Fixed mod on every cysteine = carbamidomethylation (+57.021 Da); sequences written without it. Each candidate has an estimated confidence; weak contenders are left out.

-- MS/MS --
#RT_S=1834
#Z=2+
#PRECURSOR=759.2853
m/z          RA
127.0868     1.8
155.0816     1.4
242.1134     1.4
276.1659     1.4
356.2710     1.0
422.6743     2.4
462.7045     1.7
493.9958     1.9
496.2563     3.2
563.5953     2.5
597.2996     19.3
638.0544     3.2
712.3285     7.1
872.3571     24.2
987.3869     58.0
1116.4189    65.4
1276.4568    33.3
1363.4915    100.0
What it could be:
- GPSCQ[+0.9840]DCDTGYTR, probability 99%
Mods: deamidation on Q5; Molecular formula: C58H88N18O26S2; Backbone bonds with an ion: 9 of 12; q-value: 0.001; Protein: Basement membrane-specific heparan sulfate proteoglycan core protein (HSPG2, P98160); Location: 1134-1146; Organism: Homo sapiens; Residues the ladder does not order: G1-P2, G10-Y11, T12-R13
Ions assigned: y2 at 276.17 | y4 at 496.26 | y5 at 597.30 | y6 at 712.33 | y7 at 872.36 | y8 at 987.39 | y9 at 1116.42 | y10 at 1276.46 | y11 at 1363.49 | b2 at 155.08 | b3 at 242.11 | a2 at 127.09

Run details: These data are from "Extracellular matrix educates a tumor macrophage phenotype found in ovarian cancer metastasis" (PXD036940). The sample was obtained from Homo sapiens. The study asks whether the tumor extracellular matrix directly educates tumor-associated macrophage phenotypes in ovarian cancer omental metastasis. Patient metastatic tissues were decellularized, and their ECM composition was profiled by ECM-focused proteomics; these profiles were grouped into ECM composition groups and related to disease score and immune cell counts. Monocytes were then cultured on the decellularized tissues. Decellularized tissue sections; ECM enriched, solubilized in 8 M urea, reduced, alkylated, Lys-C and trypsin digested; label-free nanoUPLC-MS/MS (Orbitrap), Mascot search. Experimental condition: clinical group: ovarian cancer metastasis; extract: ECM enrichment, urea solubilization, trypsin digest. The proteins underwent trypsin digestion. The data come from Q Exactive.